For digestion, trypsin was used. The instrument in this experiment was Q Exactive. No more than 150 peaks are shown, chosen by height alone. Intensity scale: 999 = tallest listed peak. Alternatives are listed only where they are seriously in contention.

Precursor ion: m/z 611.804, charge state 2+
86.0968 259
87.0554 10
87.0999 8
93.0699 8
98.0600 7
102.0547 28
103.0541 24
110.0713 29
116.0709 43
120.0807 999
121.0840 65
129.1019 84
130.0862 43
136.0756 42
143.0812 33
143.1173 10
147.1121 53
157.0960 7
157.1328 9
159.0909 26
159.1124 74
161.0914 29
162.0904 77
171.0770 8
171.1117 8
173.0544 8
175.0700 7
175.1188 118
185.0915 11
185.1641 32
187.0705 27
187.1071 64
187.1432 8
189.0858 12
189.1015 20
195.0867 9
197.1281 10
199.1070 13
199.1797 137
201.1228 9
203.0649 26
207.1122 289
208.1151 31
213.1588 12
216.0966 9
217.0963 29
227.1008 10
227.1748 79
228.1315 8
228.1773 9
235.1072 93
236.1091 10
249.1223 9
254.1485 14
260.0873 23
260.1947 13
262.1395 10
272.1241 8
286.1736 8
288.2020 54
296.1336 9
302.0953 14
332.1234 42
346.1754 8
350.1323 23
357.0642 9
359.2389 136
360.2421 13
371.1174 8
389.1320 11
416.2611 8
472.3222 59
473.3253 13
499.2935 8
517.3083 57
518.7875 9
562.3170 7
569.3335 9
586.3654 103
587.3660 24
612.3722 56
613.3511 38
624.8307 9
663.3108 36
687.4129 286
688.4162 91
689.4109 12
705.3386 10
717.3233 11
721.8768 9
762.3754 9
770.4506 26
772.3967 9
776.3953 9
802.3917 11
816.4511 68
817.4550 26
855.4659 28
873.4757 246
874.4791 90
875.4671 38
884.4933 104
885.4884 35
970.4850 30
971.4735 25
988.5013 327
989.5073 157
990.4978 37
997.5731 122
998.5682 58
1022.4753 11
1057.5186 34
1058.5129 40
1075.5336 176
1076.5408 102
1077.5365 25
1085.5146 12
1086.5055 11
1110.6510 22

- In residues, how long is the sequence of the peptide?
  A total of 11 residues.

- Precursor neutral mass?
  1221.593 Da, where the mass equals 2 times (m/z − 1.00728).

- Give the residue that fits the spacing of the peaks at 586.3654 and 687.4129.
  The gap equals 101.0475 and corresponds to threonine (T), which has a residue mass of 101.0477.

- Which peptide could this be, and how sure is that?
  FSN(+0.98)GETNIALR
Conf.: 99%

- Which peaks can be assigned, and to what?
  86.0968 is Imm-L/I, 87.0554 is Imm-N, 87.0999 is Imm-L/I 13C, 102.0547 is Imm-E, 120.0807 is Imm-F, 121.0840 is Imm-F 13C, 173.0544 is internal N(+0.98)G, 175.0700 is internal SN(+0.98)-CO, 175.1188 is y1, 187.0705 is internal GE, 203.0649 is internal SN(+0.98), 207.1122 is a2, 208.1151 is a2 13C, 216.0966 is internal TN, 217.0963 is b2-H2O, 228.1315 is internal NI, 235.1072 is b2, 236.1091 is b2 13C, 260.0873 is internal SN(+0.98)G, 288.2020 is y2, 302.0953 is internal N(+0.98)GE, 332.1234 is b3-H2O, 350.1323 is b3, 359.2389 is y3, 360.2421 is y3 13C, 389.1320 is internal SN(+0.98)GE, 472.3222 is y4, 473.3253 is y4 13C, 569.3335 is y5-NH3, 586.3654 is y5, 587.3660 is y5 13C, 687.4129 is y6, 688.4162 is y6 13C, 816.4511 is y7, 817.4550 is y7 13C, 855.4659 is y8-H2O, 873.4757 is y8, 874.4791 is y8 13C, 970.4850 is y9-H2O, 971.4735 is y9-NH3, 988.5013 is y9, 989.5073 is y9 13C, 1057.5186 is y10-H2O, 1058.5129 is y10-NH3, 1075.5336 is y10, 1076.5408 is y10 13C, 1077.5365 is y10 13C2

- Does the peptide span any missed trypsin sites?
  No missed sites.